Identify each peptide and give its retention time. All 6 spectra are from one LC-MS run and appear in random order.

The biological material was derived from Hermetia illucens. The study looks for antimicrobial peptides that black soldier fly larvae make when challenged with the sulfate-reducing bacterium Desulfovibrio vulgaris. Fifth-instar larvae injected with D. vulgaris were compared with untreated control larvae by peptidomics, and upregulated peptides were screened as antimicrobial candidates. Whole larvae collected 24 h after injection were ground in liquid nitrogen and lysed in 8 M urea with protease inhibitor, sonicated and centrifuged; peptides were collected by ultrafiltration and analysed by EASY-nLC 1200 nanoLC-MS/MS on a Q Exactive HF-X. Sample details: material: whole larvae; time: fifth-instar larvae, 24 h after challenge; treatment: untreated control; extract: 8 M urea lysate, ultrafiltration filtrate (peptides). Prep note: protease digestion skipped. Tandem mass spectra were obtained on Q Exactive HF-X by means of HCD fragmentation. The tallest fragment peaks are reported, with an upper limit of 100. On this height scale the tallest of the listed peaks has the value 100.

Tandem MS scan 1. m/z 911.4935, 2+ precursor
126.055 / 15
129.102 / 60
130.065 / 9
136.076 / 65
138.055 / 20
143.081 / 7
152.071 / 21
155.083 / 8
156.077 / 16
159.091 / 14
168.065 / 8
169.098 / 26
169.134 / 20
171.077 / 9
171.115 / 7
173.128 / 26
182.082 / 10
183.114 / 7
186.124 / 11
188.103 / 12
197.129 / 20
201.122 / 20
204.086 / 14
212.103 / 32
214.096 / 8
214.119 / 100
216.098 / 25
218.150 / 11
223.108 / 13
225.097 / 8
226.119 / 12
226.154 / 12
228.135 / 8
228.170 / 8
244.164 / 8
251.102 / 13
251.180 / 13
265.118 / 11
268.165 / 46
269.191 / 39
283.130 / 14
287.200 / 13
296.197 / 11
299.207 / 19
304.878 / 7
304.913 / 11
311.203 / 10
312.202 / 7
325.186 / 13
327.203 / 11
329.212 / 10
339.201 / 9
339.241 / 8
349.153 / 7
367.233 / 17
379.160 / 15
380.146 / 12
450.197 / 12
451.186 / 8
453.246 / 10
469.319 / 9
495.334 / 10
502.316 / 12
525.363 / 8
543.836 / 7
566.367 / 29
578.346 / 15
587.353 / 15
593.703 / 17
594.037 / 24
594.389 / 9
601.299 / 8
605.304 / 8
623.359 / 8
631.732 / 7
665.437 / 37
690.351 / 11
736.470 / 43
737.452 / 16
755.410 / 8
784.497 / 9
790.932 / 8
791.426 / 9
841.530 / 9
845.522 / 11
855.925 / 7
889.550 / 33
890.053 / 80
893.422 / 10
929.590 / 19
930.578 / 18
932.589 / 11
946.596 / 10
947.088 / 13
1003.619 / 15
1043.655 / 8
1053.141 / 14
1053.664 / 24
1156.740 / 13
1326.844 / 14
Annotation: 182.08 (y1), 283.13 (y2), 169.10 (b2), 268.17 (b3), 367.23 (b4), 495.33 (b5), 566.37 (b6), 665.44 (b7), 736.47 (b8), 932.59 (b10), 1003.62 (b11), 502.32 (b11 2+), 265.12 (y2-H2O), 379.16 (y3-H2O), 380.15 (y3-NH3), 450.20 (y4-H2O), 451.19 (y4-NH3), 543.84 (b12-H2O 2+), 587.35 (b13-H2O 2+), 339.24 (a4), 296.20 (int PVV), 299.21 (int VKA), 339.20 (int AVAP), 349.15 (int YAN), 136.08 (Y immonium)
Match: APVVKAVAPVATSYANTY
Estimated probability: 99%
Other possibilities: none in contention
RT (min): 53.2

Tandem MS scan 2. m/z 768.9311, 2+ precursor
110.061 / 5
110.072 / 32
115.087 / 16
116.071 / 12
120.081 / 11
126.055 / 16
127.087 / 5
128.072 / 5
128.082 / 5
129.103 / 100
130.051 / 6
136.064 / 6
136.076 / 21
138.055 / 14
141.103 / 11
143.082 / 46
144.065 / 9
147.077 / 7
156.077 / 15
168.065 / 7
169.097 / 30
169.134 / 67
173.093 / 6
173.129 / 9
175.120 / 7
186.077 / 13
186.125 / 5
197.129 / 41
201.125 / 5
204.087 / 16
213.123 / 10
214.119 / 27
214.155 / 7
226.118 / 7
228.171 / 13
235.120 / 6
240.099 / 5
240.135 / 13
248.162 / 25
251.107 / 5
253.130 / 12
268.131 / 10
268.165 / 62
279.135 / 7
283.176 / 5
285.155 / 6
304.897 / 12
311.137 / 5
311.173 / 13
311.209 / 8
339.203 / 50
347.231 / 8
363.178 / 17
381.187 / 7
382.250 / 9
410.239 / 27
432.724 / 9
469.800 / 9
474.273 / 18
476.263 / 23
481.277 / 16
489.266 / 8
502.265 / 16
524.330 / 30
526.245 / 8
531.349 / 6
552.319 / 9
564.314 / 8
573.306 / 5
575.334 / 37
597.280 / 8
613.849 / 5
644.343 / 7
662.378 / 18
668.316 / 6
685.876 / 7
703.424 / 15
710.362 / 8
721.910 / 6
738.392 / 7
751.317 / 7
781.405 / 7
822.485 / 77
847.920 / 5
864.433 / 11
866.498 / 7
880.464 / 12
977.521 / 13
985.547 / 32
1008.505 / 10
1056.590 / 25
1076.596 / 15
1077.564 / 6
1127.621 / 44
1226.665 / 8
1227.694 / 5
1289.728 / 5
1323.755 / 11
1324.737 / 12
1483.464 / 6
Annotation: 248.16 (y2), 347.23 (y3), 531.35 (y5), 822.49 (y8), 985.55 (y9), 1056.59 (y10), 1127.62 (y11), 564.31 (y11 2+), 613.85 (y12 2+), 1323.76 (y13), 662.38 (y13 2+), 143.08 (b2), 214.12 (b3), 311.17 (b4), 410.24 (b5), 481.28 (b6), 552.32 (b7), 1077.56 (b12), 115.09 (a2), 186.13 (a3), 283.18 (a4), 240.14 (int AAP), 268.17 (int APV), 339.20 (int AAPV), 363.18 (int PGHA), 476.26 (int PGHAI), 502.27 (int PVAAY), 575.33 (int PGHAIV), 110.07 (H immonium), 136.08 (Y immonium)
Match: AAAPVAAYPGHAIVKT
Estimated probability: 99%
Other possibilities: none in contention
RT (min): 35.3

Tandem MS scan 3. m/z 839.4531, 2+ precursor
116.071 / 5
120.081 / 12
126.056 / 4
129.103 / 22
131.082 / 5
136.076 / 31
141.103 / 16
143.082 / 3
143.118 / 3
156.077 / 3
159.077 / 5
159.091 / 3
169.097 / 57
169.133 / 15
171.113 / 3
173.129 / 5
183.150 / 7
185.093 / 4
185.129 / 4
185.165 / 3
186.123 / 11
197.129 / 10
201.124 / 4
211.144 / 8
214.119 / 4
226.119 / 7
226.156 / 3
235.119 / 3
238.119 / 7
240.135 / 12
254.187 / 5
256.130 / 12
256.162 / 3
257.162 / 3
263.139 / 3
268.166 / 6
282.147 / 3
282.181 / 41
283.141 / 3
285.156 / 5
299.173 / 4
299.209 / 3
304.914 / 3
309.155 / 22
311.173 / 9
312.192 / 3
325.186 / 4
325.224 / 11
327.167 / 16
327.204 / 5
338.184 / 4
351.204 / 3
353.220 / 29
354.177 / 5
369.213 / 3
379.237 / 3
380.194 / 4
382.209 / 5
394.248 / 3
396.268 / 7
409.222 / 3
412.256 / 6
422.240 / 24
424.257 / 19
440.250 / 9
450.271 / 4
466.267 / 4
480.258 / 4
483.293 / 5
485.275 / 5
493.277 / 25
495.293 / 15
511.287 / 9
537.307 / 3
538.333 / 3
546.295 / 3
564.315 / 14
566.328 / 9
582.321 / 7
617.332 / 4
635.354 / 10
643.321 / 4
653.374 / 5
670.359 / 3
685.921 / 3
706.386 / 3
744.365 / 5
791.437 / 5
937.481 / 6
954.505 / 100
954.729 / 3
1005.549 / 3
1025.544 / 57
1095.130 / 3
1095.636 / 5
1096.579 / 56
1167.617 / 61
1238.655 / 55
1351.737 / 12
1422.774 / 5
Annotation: 338.18 (y2), 409.22 (y3), 480.26 (y4), 643.32 (y5), 744.37 (y6), 954.51 (y8), 1025.54 (y9), 1096.58 (y10), 1167.62 (y11), 1238.66 (y12), 1351.74 (y13), 1422.77 (y14), 159.08 (b2), 256.13 (b3), 327.17 (b4), 440.25 (b5), 511.29 (b6), 582.32 (b7), 937.48 (y8-NH3), 238.12 (b3-H2O), 309.16 (b4-H2O), 422.24 (b5-H2O), 493.28 (b6-H2O), 564.32 (b7-H2O), 635.35 (b8-H2O), 706.39 (b9-H2O), 131.08 (a2), 299.17 (a4), 412.26 (a5), 483.29 (a6), 141.10 (int AP-CO), 143.08 (int AA), 169.10 (int AP), 183.15 (int PL-CO), 185.13 (int AL), 211.14 (int PL), 214.12 (int AAA), 240.14 (int APA), 282.18 (int PAL), 285.16 (int AAAA), 311.17 (int AAAP), 312.19 (int PLT), 327.20 (int ALAA), 353.22 (int APAL), 424.26 (int PALAA), 495.29 (int PALAAA), 546.30 (int PLTYA), 617.33 (int PLTYAA), 136.08 (Y immonium)
Match: SAPALAAAAPLTYAARY
Estimated probability: 99%
Other possibilities: none in contention
RT (min): 65.4

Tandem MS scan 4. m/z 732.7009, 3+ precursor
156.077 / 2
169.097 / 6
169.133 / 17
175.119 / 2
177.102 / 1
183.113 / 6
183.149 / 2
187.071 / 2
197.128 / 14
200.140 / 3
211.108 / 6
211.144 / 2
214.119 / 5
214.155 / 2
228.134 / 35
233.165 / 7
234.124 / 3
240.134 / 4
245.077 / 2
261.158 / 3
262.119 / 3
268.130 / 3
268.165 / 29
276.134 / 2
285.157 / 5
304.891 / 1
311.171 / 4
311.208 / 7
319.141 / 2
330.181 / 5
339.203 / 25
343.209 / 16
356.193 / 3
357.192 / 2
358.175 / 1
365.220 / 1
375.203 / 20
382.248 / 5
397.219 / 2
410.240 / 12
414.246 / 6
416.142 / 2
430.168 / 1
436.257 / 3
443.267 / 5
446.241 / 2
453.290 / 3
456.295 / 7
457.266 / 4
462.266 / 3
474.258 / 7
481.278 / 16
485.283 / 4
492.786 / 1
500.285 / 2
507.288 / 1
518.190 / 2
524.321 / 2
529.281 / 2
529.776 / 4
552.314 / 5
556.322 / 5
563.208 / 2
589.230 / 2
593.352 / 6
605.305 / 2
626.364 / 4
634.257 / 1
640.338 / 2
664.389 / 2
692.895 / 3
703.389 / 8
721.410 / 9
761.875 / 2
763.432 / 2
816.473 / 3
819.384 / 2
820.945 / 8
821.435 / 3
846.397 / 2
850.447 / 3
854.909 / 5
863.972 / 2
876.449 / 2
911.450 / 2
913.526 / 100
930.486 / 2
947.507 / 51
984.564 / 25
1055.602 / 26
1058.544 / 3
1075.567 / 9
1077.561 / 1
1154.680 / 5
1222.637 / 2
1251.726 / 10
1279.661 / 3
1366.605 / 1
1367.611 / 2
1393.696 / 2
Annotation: 343.21 (y3), 456.30 (y4), 593.35 (y5), 664.39 (y6), 721.41 (y7), 850.45 (y8), 947.51 (y9), 474.26 (y9 2+), 1075.57 (y10), 1222.64 (y11), 1279.66 (y12), 640.34 (y12 2+), 1393.70 (y13), 761.88 (y14 2+), 819.38 (y15 2+), 854.91 (y16 2+), 911.45 (y17 2+), 228.13 (b2), 375.20 (b3), 930.49 (y9-NH3), 1058.54 (y10-NH3), 529.28 (y10-H2O 2+), 529.78 (y10-NH3 2+), 846.40 (y16-NH3 2+), 211.11 (b2-NH3), 357.19 (b3-H2O), 358.18 (b3-NH3), 200.14 (a2), 319.14 (int NGF), 416.14 (int DENG), 446.24 (int NFIA), 605.31 (int PEGAHL)
Match: LNFIADENGFQPEGAHLPRA
Estimated probability: 99%
Other possibilities: none in contention
RT (min): 59.9

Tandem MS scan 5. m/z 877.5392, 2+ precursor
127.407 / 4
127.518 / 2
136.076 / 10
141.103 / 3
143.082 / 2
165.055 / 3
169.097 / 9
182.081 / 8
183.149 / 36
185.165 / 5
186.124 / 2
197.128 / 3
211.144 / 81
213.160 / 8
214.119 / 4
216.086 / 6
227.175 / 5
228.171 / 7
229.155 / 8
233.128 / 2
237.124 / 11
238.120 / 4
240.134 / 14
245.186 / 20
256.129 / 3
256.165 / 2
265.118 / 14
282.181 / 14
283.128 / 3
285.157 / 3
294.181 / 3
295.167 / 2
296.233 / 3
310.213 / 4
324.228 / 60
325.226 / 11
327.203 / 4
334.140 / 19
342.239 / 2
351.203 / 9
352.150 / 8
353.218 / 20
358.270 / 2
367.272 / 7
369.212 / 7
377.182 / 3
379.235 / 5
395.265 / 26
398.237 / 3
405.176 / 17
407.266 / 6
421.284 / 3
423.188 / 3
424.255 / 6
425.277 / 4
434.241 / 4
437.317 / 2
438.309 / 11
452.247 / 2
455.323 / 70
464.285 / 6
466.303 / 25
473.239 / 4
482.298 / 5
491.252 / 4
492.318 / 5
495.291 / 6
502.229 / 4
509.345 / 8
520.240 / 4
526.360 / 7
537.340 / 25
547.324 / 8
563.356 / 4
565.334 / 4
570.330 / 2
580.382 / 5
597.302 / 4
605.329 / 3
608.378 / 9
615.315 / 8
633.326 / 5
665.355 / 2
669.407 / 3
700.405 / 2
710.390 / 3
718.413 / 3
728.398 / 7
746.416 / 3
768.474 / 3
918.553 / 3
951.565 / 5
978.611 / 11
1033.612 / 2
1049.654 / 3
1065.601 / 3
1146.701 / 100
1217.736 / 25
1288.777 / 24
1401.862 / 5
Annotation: 229.16 (y2), 669.41 (y7), 768.47 (y8), 978.61 (y10), 1049.65 (y11), 1146.70 (y12), 1217.74 (y13), 1288.78 (y14), 1401.86 (y15), 143.08 (b2), 240.13 (b3), 353.22 (b4), 466.30 (b5), 537.34 (b6), 608.38 (b7), 211.14 (y2-H2O), 282.18 (y3-H2O), 325.23 (a4), 438.31 (a5), 509.35 (a6), 580.38 (a7), 256.17 (int LAA), 310.21 (int PIV), 324.23 (int PLL), 379.24 (int PAPI), 395.27 (int APLL), 563.36 (int PLLAAP)
Match: AAPLLAAPAPIVAARAAPL
Estimated probability: 99%
Other possibilities: none in contention
RT (min): 71.0

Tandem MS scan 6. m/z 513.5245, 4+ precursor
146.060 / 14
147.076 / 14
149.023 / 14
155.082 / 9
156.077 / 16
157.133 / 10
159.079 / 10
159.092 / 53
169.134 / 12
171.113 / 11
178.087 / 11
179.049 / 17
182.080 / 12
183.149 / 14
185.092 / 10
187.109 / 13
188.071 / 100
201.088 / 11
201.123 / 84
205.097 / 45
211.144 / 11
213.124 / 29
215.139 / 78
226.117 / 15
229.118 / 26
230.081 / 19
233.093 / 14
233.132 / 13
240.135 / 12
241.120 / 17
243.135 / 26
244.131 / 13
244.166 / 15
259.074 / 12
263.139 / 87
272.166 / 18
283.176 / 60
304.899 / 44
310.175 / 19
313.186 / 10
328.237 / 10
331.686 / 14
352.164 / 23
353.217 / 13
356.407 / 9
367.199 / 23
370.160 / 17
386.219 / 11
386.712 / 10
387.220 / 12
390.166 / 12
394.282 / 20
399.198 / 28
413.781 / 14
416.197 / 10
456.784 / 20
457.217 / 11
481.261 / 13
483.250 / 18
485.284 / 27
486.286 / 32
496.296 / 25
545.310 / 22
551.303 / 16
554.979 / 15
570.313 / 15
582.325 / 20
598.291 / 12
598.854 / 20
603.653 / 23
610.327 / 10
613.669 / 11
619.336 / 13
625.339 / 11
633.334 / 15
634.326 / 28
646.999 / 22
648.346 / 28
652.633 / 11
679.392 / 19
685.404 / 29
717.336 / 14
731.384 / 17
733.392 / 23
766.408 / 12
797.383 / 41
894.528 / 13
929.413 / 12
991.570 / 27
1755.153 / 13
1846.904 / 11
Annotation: 205.10 (y1), 352.16 (y2), 551.30 (y4), 679.39 (y5), 894.53 (y7), 991.57 (y8), 496.30 (y8 2+), 603.65 (y15 3+), 243.14 (b2), 390.17 (b3), 331.69 (y5-NH3 2+), 766.41 (y13-NH3 2+), 215.14 (a2), 313.19 (int PSK), 328.24 (int KKA), 457.22 (int GRNE), 159.09 (W immonium)
Match: LEM(+15.99)IGRNETPSKKAKFW
Estimated probability: 99%
Other possibilities: none in contention
RT (min): 28.8